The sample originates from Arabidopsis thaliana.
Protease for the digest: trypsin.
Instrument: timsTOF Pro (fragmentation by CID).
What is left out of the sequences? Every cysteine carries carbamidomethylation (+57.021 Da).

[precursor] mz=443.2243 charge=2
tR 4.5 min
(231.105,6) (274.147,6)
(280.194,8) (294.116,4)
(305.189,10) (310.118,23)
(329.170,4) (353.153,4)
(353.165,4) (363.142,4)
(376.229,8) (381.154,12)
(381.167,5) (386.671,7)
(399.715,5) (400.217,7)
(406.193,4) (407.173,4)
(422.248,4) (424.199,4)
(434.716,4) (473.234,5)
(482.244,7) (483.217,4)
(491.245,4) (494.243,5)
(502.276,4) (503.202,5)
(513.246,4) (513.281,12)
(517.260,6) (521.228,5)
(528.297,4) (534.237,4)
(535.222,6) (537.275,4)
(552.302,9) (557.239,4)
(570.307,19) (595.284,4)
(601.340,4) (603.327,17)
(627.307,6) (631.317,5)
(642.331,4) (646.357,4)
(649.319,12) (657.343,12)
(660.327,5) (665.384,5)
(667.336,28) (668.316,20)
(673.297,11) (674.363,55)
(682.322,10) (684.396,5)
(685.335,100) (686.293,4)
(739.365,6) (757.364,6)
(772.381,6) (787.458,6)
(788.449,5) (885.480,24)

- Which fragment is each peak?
  305.189: y3 +TGK
376.229: y4 +A
513.281: y5 +H
570.307: y6 +G
685.335: y7 +D
399.715: y8++ +I
682.322: b7
552.302: y6-H2O
668.316: y7-NH3
434.716: parent-NH3++
310.118: int DGH
381.154: int DGHA

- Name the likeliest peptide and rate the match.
  SIDGHATGK
Est. probability: 0.99